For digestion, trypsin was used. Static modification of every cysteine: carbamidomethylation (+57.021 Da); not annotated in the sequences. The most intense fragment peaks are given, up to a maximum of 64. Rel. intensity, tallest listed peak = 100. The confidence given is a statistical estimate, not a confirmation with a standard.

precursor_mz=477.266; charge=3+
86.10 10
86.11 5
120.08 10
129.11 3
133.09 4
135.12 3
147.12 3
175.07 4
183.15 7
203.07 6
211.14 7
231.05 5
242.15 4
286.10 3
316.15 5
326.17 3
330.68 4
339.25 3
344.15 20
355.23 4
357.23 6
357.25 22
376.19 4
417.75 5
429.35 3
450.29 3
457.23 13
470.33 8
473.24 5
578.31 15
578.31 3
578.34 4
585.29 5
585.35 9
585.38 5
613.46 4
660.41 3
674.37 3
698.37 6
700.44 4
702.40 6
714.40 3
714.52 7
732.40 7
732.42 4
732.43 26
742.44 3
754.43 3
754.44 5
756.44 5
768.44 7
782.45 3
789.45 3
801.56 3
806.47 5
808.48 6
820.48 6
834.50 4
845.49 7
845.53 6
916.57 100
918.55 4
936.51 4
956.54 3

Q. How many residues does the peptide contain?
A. It contains 12 residues.

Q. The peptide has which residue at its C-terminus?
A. That is lysine (K).

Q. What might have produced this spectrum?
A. DDIIQIFDLPLK 0.99

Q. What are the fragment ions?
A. 203.07 a2; 316.15 a3; 326.17 int. DLP; 344.15 b3; 355.23 int. IIQ; 357.25 y3; 376.19 int. IFD; 457.23 b4; 470.33 y4; 473.24 int. FDLP; 585.29 b5; 585.35 y5; 698.37 b6; 732.43 y6; 845.53 y7; 956.54 y8-NH3

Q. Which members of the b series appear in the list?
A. b3, b4, b5 and b6.

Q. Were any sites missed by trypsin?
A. No.

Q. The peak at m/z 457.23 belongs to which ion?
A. That peak, m/z 457.23, is b4: the first 4 residues (DDII), charge 1+.

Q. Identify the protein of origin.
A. DnaJ family protein (CV728_05235, A0A518YFS6, Helicobacter pylori), residues 206 to 217; number of other genes with the same peptide: 19.